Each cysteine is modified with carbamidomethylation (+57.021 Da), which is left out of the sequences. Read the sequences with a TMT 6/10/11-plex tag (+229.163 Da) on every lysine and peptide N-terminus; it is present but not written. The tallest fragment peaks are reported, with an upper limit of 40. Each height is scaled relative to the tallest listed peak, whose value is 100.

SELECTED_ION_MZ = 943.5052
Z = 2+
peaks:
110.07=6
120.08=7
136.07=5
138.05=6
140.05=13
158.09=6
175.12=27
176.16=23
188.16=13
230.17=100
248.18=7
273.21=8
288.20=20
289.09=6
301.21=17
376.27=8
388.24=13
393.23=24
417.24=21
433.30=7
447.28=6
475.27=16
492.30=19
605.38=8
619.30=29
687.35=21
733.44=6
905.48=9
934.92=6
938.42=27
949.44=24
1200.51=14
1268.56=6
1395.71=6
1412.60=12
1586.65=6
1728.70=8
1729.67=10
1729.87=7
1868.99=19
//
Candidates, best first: {"YVLQGDVSW[+31.9898]GSGK": 0.35}
Marked peaks: Y immonium at 136.07, cleaved tag at 230.17, y(1) at 376.27, b(1) at 393.23, y(2) at 433.30, b(2) at 492.30, b(3) at 605.38, b(4) at 733.44, b(6) at 905.48

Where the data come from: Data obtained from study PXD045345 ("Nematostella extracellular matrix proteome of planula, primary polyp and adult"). Material from Nematostella vectensis was analysed. Sample details: material: decellularized mesoglea (extracellular matrix). Protease used: trypsin. Spectrometer: Q Exactive.